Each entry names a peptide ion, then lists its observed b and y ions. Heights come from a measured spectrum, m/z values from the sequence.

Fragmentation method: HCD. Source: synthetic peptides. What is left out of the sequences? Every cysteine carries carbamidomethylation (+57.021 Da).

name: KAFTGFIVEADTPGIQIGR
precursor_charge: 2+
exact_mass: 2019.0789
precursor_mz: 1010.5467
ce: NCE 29
mz: [175.119, 200.139, 232.140, 345.224, 347.208, 448.255, 473.283, 505.277, 652.345, 740.441, 765.429, 841.489, 864.498, 956.516, 993.540, 1027.553, 1064.578, 1156.596, 1179.604, 1255.664, 1280.652, 1368.748]
intensity: [0.06, 0.06, 0.12, 0.12, 0.24, 0.18, 0.18, 0.18, 0.47, 0.71, 0.59, 1.00, 0.41, 0.41, 0.24, 0.59, 0.12, 0.76, 0.24, 0.88, 0.12, 0.35]
annotation: ["y1", "b2", "y2", "y3", "b3", "b4", "y4", "b5", "b6", "y7", "b7", "y8", "b8", "y9", "b9", "y10", "b10", "y11", "b11", "y12", "b12", "y13"]

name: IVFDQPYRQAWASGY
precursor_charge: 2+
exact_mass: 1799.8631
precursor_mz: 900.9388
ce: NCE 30
mz: [182.081, 213.160, 239.103, 326.135, 360.228, 397.172, 475.255, 510.269, 574.298, 583.251, 599.786, 603.314, 609.817, 700.366, 702.857, 781.891, 810.402, 863.430, 938.448, 1019.531, 1101.511, 1147.589, 1198.564, 1218.627, 1326.623, 1404.706, 1441.650, 1475.743, 1562.775, 1588.718]
intensity: [0.71, 0.79, 0.66, 0.48, 0.12, 0.25, 0.18, 0.02, 0.19, 0.15, 0.03, 0.16, 0.22, 0.03, 0.15, 0.04, 0.03, 0.02, 0.15, 0.15, 0.07, 0.14, 1.00, 0.73, 0.16, 0.48, 0.19, 0.33, 0.03, 0.27]
annotation: ["y1", "b2", "y2", "y3", "b3", "y4", "b4", "b8^2+", "b9^2+", "y5", "y10^2+", "b5", "b10^2+", "b6", "b11^2+", "b13^2+", "b14^2+", "b7", "y8", "b8", "y9", "b9", "y10", "b10", "y11", "b11", "y12", "b12", "b13", "y13"]

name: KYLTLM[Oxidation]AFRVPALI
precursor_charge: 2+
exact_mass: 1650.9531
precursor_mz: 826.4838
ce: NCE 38
mz: [132.102, 245.186, 292.166, 405.250, 413.276, 506.297, 512.344, 570.815, 619.381, 620.350, 668.445, 668.876, 704.394, 815.514, 837.454, 886.551, 1033.586, 1140.623, 1146.670, 1239.692, 1247.718, 1360.802, 1523.865]
intensity: [0.14, 0.42, 0.50, 0.53, 0.50, 0.25, 0.06, 0.25, 0.14, 0.06, 0.31, 0.06, 0.14, 0.47, 0.06, 1.00, 0.42, 0.17, 0.28, 0.08, 0.42, 0.19, 0.14]
annotation: ["y1", "y2", "b2", "b3", "y4", "b4", "y5", "b9^2+", "b5", "b10^2+", "y6", "b11^2+", "b12^2+", "y7", "b7", "y8", "y9", "b9", "y10", "b10", "y11", "y12", "y13"]

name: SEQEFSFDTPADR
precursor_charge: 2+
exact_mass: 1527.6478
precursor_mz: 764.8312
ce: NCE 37
mz: [175.119, 217.082, 290.146, 345.140, 458.236, 474.183, 559.283, 674.310, 821.379, 908.411, 1055.479, 1184.522, 1312.580]
intensity: [0.62, 0.34, 0.04, 0.24, 0.54, 0.13, 1.00, 0.31, 0.28, 0.73, 0.61, 0.27, 0.05]
annotation: ["y1", "b2", "y2", "b3", "y4", "b4", "y5", "y6", "y7", "y8", "y9", "y10", "y11"]

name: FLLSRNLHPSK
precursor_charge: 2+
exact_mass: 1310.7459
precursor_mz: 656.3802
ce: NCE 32
mz: [147.113, 234.145, 261.160, 331.198, 468.257, 491.285, 526.304, 539.811, 582.846, 583.327, 617.377, 695.383, 731.420, 844.504, 981.563, 1051.601]
intensity: [0.14, 0.21, 0.09, 0.93, 0.04, 0.16, 0.03, 0.05, 0.03, 0.12, 0.03, 0.01, 0.06, 0.18, 1.00, 0.08]
annotation: ["y1", "y2", "b2", "y3", "y4", "b8^2+", "y9^2+", "b9^2+", "y10^2+", "b10^2+", "b5", "y6", "b6", "b7", "b8", "y9"]

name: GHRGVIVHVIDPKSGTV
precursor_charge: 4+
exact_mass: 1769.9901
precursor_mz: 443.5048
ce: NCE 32
mz: [110.071, 118.086, 176.098, 195.088, 219.134, 254.143, 286.168, 294.671, 310.685, 319.191, 351.189, 360.219, 395.228, 408.210, 428.749, 478.283, 491.282, 507.279, 518.295, 534.825, 588.335, 592.338, 620.363, 640.865, 703.362, 719.431, 816.446, 856.490, 857.492, 1183.669]
intensity: [0.62, 0.15, 0.02, 0.03, 0.03, 0.04, 0.14, 0.06, 0.09, 0.03, 0.01, 0.16, 0.12, 0.01, 1.00, 0.29, 0.05, 0.05, 0.02, 0.04, 0.39, 0.34, 0.12, 0.01, 0.05, 0.39, 0.03, 0.03, 0.01, 0.02]
annotation: ["immonium H", "y1", "b3^2+", "b2", "y2", "b5^2+", "b8^3+", "y6^2+", "b6^2+", "b9^3+", "b3", "b7^2+", "b11^3+", "b4", "b8^2+", "b9^2+", "y5", "b5", "b15^3+", "b10^2+", "y6", "b11^2+", "b6", "b12^2+", "y7", "b7", "y8", "b8", "y16^2+", "b11"]

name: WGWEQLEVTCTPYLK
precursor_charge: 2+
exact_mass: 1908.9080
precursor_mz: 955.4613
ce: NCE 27
mz: [147.113, 244.108, 260.197, 423.260, 430.187, 520.313, 559.230, 621.361, 676.350, 687.289, 740.871, 781.391, 800.373, 833.911, 882.439, 929.415, 981.507, 1028.484, 1110.550, 1129.531, 1223.634, 1289.562, 1351.693, 1390.610, 1480.735, 1650.726, 1666.815, 1723.836]
intensity: [0.11, 0.21, 0.10, 0.06, 0.31, 0.65, 0.33, 0.18, 0.02, 0.22, 0.02, 0.29, 0.25, 0.09, 0.92, 0.16, 0.70, 0.16, 1.00, 0.06, 0.69, 0.02, 0.49, 0.06, 0.39, 0.02, 0.04, 0.07]
annotation: ["y1", "b2", "y2", "y3", "b3", "y4", "b4", "y5", "y11^2+", "b5", "y12^2+", "y6", "b6", "y13^2+", "y7", "b7", "y8", "b8", "y9", "b9", "y10", "b10", "y11", "b11", "y12", "b13", "y13", "y14"]

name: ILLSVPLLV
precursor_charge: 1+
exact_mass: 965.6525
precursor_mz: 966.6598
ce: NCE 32
mz: [227.175, 231.170, 340.259, 344.254, 427.292, 441.307, 526.360, 540.376, 623.413]
intensity: [0.50, 0.27, 0.13, 0.05, 0.10, 1.00, 0.03, 0.03, 0.03]
annotation: ["b2", "y2", "b3", "y3", "b4", "y4", "b5", "y5", "b6"]

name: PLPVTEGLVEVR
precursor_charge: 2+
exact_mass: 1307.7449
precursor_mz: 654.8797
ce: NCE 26
mz: [211.144, 274.187, 308.197, 403.230, 407.265, 502.298, 549.811, 606.353, 615.382, 672.404, 801.446, 902.494, 1001.563, 1098.615]
intensity: [0.17, 0.04, 0.02, 0.02, 0.02, 0.02, 1.00, 0.05, 0.01, 0.08, 0.05, 0.20, 0.04, 0.38]
annotation: ["b2", "y2", "b3", "y3", "b4", "y4", "y10^2+", "y11^2+", "y5", "y6", "y7", "y8", "y9", "y10"]

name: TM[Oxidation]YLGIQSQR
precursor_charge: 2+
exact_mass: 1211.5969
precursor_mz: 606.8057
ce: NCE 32
mz: [175.119, 249.090, 303.178, 390.210, 412.154, 518.268, 525.238, 582.259, 631.352, 688.374, 801.458, 964.521]
intensity: [0.06, 0.61, 0.03, 0.12, 0.34, 0.21, 0.02, 0.02, 0.12, 0.91, 0.48, 1.00]
annotation: ["y1", "b2", "y2", "y3", "b3", "y4", "b4", "b5", "y5", "y6", "y7", "y8"]

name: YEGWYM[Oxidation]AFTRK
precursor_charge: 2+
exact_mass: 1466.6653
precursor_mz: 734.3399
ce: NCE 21
mz: [147.113, 293.113, 303.214, 350.135, 404.262, 466.737, 551.330, 559.776, 588.287, 622.367, 652.808, 661.287, 699.277, 769.403, 846.313, 917.350, 932.466, 1175.567, 1321.567]
intensity: [0.04, 0.22, 0.06, 0.13, 0.10, 0.04, 0.08, 0.10, 1.00, 0.12, 0.15, 0.12, 0.06, 0.14, 0.06, 0.06, 0.36, 0.17, 0.03]
annotation: ["y1", "b2", "y2", "b3", "y3", "y7^2+", "y4", "y8^2+", "y9^2+", "y5", "y10^2+", "b10^2+", "b5", "y6", "b6", "b7", "y7", "y9", "b10"]

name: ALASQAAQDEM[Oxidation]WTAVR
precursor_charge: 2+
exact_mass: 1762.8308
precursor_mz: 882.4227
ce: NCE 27
mz: [175.119, 185.128, 256.166, 274.187, 343.198, 345.224, 446.272, 471.256, 542.293, 613.330, 632.352, 647.298, 711.328, 741.389, 754.844, 779.387, 790.362, 856.416, 908.429, 1023.456, 1132.494, 1151.515, 1222.552, 1293.589, 1421.648, 1490.658, 1508.680, 1579.717]
intensity: [0.22, 0.31, 0.27, 0.12, 0.10, 0.29, 0.25, 0.10, 0.24, 0.11, 0.17, 0.02, 0.05, 0.04, 0.12, 0.13, 0.04, 0.03, 0.21, 0.50, 0.02, 0.62, 1.00, 0.71, 0.15, 0.03, 0.10, 0.07]
annotation: ["y1", "b2", "b3", "y2", "b4", "y3", "y4", "b5", "b6", "b7", "y5", "y11^2+", "y12^2+", "b8", "y13^2+", "y6", "y14^2+", "b9", "y7", "y8", "b11", "y9", "y10", "y11", "y12", "b14", "y13", "y14"]

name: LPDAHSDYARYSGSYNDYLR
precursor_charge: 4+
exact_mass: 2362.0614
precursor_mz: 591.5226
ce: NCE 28
mz: [175.119, 211.144, 288.203, 422.203, 451.266, 566.293, 656.294, 679.973, 717.326, 718.315, 730.324, 732.847, 750.666, 760.842, 814.379, 842.374, 871.892, 899.389, 915.408, 956.908, 983.938, 1019.456, 1076.970]
intensity: [0.03, 0.01, 0.05, 0.02, 0.12, 0.12, 0.06, 0.10, 0.03, 0.16, 0.01, 0.02, 1.00, 0.13, 0.07, 0.04, 0.04, 0.01, 0.14, 0.01, 0.04, 0.03, 0.02]
annotation: ["y1", "b2", "y2", "y6^2+", "y3", "y4", "y16^3+", "y17^3+", "b13^2+", "y18^3+", "b19^3+", "y12^2+", "y19^3+", "b14^2+", "y13^2+", "b15^2+", "y14^2+", "b8", "y15^2+", "b17^2+", "y16^2+", "y17^2+", "y18^2+"]